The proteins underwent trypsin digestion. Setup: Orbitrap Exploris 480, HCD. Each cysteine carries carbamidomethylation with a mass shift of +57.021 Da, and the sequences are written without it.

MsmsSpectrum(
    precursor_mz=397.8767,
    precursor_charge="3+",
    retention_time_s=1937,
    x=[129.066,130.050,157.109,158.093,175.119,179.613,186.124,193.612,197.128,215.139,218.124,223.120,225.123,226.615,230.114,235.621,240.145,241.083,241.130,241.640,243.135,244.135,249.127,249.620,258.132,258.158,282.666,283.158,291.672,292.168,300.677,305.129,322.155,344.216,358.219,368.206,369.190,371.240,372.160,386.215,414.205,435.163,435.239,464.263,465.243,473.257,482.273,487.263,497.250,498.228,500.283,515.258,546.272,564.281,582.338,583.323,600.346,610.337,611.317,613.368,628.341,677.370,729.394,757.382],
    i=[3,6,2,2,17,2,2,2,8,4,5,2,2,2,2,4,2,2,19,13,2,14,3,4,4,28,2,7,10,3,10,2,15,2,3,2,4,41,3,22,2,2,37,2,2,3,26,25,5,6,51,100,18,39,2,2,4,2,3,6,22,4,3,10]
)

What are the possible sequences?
{"TRQELELM[+15.9949]R": "99%"}

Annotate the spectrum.
  157.109 y1-H2O
  158.093 y1-NH3
  175.119 y1
  186.124 y3-CH4SO++
  193.612 b3++
  215.139 internal-EL-CO
  218.124 y3++
  225.123 internal-EL-H2O
  240.145 b2-H2O
  241.130 b2-NH3
  243.135 internal-EL
  249.127 b4-H2O++
  249.620 b4-NH3++
  258.132 b4++
  258.158 b2
  305.129 y2-NH3
  322.155 y2
  358.219 a3
  368.206 b3-H2O
  369.190 b3-NH3
  371.240 y3-CH4SO
  386.215 b3
  435.239 y3
  487.263 a4
  497.250 b4-H2O
  498.228 b4-NH3
  500.283 y4-CH4SO
  515.258 b4
  546.272 y4-H2O
  564.281 y4
  600.346 a5
  610.337 b5-H2O
  611.317 b5-NH3
  613.368 y5-CH4SO
  628.341 b5
  677.370 y5
  729.394 a6
  757.382 b6

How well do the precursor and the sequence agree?
Calculated m/z 397.8765 implies an error of +0.4 ppm.

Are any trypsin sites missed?
1 altogether: after R2.

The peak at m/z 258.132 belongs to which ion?
The signal at m/z 258.132 corresponds to b4++, namely the first 4 residues (TRQE), charge 2+.

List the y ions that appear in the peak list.
y1, y2, y3, y4 and y5.